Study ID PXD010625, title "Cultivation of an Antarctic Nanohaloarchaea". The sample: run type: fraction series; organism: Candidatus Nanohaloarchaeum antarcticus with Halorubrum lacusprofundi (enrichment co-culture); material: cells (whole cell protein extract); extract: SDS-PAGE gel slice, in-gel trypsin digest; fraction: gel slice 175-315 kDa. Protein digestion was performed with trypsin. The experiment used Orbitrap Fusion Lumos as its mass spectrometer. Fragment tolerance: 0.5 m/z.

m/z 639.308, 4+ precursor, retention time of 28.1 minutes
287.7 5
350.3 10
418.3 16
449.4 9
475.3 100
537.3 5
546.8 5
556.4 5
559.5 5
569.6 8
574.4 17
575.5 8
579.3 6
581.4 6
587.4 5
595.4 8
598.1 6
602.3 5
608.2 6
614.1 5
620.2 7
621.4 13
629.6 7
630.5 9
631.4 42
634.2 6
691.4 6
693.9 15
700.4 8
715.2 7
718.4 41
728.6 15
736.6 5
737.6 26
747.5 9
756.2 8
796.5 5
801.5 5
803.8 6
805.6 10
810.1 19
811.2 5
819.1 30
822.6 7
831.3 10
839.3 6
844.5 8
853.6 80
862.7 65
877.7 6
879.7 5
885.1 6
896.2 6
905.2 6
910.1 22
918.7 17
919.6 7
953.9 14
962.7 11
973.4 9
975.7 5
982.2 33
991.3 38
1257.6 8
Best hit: LVHVGPNGTVHDC(cam)SYSLSGVGGADR (firm, 99%)
Formula: C107H168N34O37S
Matched intensity: 69%
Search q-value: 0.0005
Observed mass: 2553.203 Da
What each peak is:
287.7 5 y6^2
350.3 10 b3
418.3 16 y4
449.4 9 b4
475.3 100 y5
537.3 5 ?
546.8 5 ?
556.4 5 ?
559.5 5 ?
569.6 8 ?
574.4 17 y6
575.5 8 y6 iso1
579.3 6 ?
581.4 6 ?
587.4 5 ?
595.4 8 ?
598.1 6 ?
602.3 5 ?
608.2 6 ?
614.1 5 b12^2
620.2 7 ?
621.4 13 ?
629.6 7 ?
630.5 9 ?
631.4 42 y7
634.2 6 ?
691.4 6 ?
693.9 15 b13^2
700.4 8 ?
715.2 7 ?
718.4 41 y8
728.6 15 b14-H2O^2
736.6 5 ?
737.6 26 b14^2
747.5 9 ?
756.2 8 ?
796.5 5 ?
801.5 5 ?
803.8 6 ?
805.6 10 ?
810.1 19 b15-H2O^2
811.2 5 ?
819.1 30 b15^2
822.6 7 ?
831.3 10 y16-H2O^2 or y9
839.3 6 ?
844.5 8 ?
853.6 80 b16-H2O^2
862.7 65 b16^2
877.7 6 ?
879.7 5 ?
885.1 6 ?
896.2 6 ?
905.2 6 ?
910.1 22 b17-H2O^2
918.7 17 y10
919.6 7 ?
953.9 14 ?
962.7 11 b18^2
973.4 9 ?
975.7 5 ?
982.2 33 b19-H2O^2
991.3 38 b19^2
1257.6 8 ?